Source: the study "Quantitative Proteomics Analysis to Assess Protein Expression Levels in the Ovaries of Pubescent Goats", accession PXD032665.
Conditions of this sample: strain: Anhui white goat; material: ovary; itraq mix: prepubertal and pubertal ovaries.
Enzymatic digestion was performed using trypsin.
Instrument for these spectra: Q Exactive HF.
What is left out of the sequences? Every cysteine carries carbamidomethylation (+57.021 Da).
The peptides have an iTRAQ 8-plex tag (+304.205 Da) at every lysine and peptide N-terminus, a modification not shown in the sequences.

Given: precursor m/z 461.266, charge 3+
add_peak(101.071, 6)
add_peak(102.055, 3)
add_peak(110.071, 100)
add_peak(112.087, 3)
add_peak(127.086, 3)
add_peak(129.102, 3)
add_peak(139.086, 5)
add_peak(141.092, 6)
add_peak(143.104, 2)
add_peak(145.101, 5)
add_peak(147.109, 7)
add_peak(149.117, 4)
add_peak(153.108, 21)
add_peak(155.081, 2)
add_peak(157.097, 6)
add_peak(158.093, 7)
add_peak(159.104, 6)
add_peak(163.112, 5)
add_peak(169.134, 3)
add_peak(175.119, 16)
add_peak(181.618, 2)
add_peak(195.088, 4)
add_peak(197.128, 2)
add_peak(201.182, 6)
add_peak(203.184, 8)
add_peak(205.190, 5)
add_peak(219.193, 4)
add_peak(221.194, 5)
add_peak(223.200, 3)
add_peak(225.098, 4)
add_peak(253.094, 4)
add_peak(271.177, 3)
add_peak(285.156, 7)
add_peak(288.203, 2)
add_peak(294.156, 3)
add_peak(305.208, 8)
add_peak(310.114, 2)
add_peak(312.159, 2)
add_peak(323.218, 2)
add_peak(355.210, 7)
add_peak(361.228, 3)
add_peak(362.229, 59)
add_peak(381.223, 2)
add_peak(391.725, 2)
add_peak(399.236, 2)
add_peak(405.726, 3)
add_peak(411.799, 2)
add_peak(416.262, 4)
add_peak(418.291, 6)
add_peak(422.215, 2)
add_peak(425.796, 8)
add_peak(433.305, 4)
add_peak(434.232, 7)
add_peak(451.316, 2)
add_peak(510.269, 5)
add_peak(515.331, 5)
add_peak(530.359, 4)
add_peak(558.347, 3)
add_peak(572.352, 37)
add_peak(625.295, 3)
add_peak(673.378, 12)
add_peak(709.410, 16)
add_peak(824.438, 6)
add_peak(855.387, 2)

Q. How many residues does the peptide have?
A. Peptide length = 10 residues.

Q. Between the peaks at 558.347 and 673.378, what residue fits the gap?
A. Difference 115.031, in line with aspartate (D) (residue mass 115.027).

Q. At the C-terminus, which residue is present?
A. Arginine [R].

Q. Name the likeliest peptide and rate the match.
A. GPVDHGVQIR (confident, 99%)

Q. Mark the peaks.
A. 110.07 [imm H]; 362.23 [b1]; 572.35 [y5]; 175.12 [y1]; 709.41 [y6]; 673.38 [b4]; 355.21 [y6++]; 158.09 [y1-NH3]; 434.23 [b6++]; 285.16 [int(GVQ)]; 157.10 [int(GV)]; 824.44 [y7]; 101.07 [imm Q]; 515.33 [y4]; 416.26 [y3]; 253.09 [int(DH)]; 225.10 [int(DH-CO)]; 195.09 [int(HG)]; 530.36 [a3]; 271.18 [y2-NH3]; 405.73 [b5++]; 129.10 [int(GV-CO)]; 169.13 [int(PV-CO)]; 558.35 [b3]; 112.09 [imm R-NH3]; 294.16 [int(HGV)]; 310.11 [int(DHG)]; 422.22 [int(HGVQ)]; 197.13 [int(PV)]; 288.20 [y2]; 399.24 [y3-NH3]

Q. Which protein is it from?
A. Cingulin (A0A8C2NG03), residues 12 to 21 (other genes whose proteins hold it: 1).

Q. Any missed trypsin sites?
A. Zero missed sites.